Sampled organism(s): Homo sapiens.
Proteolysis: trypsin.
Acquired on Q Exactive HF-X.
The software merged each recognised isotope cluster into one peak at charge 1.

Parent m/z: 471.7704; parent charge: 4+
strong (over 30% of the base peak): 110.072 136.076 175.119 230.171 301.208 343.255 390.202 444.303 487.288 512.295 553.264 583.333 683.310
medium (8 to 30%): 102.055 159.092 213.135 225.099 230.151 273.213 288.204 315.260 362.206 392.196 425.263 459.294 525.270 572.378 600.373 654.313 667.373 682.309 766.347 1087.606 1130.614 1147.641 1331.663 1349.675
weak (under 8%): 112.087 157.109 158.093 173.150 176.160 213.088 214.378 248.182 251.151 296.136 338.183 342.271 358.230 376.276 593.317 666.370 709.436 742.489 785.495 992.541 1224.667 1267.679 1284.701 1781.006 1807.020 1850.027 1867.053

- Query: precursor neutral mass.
  Applying (m/z − 1.00728) × 4 yields 1883.052 Da.

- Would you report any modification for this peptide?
  Yes, namely a TMT 6/10/11-plex tag on the N-terminus and a TMT 6/10/11-plex tag on K9.

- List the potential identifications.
  - [TMT6plex]-AWIHTEDNK[TMT6plex]RR, 99%

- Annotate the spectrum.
  102.055: immonium E | 110.072: immonium H | 112.087: immonium R-17 | 157.109: y1-18 | 158.093: y1-17 | 159.092: immonium W | 175.119: y1 | 230.171: whole tag | 273.213: a1 | 301.208: b1 | 459.294: a2 | 487.288: b2 | 572.378: a3 | 600.373: b3 | 785.495: y4-17 | 1130.614: y7-17 | 1147.641: y7 | 1267.679: y8-17 | 1284.701: y8

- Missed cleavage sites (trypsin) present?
  The enzyme failed to cut after K9 and R10, giving a count of 2.